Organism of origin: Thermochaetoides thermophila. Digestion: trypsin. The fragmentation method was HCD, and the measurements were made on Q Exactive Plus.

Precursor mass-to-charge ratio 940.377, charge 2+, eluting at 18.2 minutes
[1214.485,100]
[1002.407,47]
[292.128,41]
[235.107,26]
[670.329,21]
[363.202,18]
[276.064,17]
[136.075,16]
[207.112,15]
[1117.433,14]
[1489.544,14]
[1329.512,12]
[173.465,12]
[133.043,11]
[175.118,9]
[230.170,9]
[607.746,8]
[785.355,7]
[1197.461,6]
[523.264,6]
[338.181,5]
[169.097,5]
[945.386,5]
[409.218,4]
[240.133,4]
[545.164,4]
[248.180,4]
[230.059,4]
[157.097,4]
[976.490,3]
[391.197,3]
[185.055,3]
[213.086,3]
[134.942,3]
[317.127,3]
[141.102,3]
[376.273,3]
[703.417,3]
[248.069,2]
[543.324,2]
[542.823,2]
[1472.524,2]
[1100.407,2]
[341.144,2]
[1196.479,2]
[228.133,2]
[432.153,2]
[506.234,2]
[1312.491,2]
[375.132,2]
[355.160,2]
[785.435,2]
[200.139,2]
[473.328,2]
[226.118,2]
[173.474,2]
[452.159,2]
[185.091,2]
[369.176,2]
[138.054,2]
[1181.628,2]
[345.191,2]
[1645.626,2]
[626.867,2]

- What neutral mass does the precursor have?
  1878.739 Da, the result of (m/z minus 1.00728) times 2.

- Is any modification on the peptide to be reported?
  Yes, it is modified: carbamidomethylation on C5 and carbamidomethylation on C10.

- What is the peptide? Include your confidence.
  YAGVC(cam)DPDGC(cam)DFNAYR
Assignment confidence: fairly high
Lower-ranked matches: none close

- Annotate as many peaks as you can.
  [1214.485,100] y(10)+
[1002.407,47] y(8)+
[292.128,41] b(3)+
[235.107,26] b(2)+
[670.329,21] y(5)+
[363.202,18] a(4)+
[276.064,17] C(cam)D internal
[136.075,16] Y immonium
[207.112,15] a(2)+
[1117.433,14] y(9)+
[1489.544,14] y(12)+
[1329.512,12] y(11)+
[173.465,12] unassigned
[133.043,11] C(cam) immonium
[175.118,9] y(1)+
[230.170,9] unassigned
[607.746,8] y(10)++
[785.355,7] y(6)+
[1197.461,6] y(10)-NH3+
[523.264,6] y(4)+
[338.181,5] y(2)+
[169.097,5] unassigned
[945.386,5] y(7)+
[409.218,4] y(3)+
[240.133,4] unassigned
[545.164,4] PDGC(cam)D internal
[248.180,4] unassigned
[230.059,4] unassigned
[157.097,4] GV internal
[976.490,3] unassigned
[391.197,3] b(4)+
[185.055,3] unassigned
[213.086,3] DP internal
[134.942,3] unassigned
[317.127,3] GVC(cam) internal
[141.102,3] unassigned
[376.273,3] unassigned
[703.417,3] unassigned
[248.069,2] C(cam)D-CO internal
[543.324,2] unassigned
[542.823,2] unassigned
[1472.524,2] y(12)-NH3+
[1100.407,2] y(9)-NH3+
[341.144,2] unassigned
[1196.479,2] y(10)-H2O+
[228.133,2] AGV internal
[432.153,2] GVC(cam)D internal
[506.234,2] y(4)-NH3+
[1312.491,2] y(11)-NH3+
[375.132,2] VC(cam)D internal
[355.160,2] unassigned
[785.435,2] unassigned
[200.139,2] unassigned
[473.328,2] unassigned
[226.118,2] unassigned
[173.474,2] unassigned
[452.159,2] unassigned
[185.091,2] DP-CO internal
[369.176,2] unassigned
[138.054,2] unassigned
[1181.628,2] unassigned
[345.191,2] unassigned
[1645.626,2] y(14)+
[626.867,2] unassigned

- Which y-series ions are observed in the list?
  y1, y2, y3, y4, y5, y6, y7, y8, y9, y10, y11, y12 and y14.

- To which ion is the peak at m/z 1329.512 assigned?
  You are looking at y(11)+ at m/z 1329.512, which corresponds to the last 11 residues (DPDGCDFNAYR), charge 1+.

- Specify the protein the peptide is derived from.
  Glucanase (CTHT_0031000, G0S477, Chaetomium thermophilum), residues 271 to 286.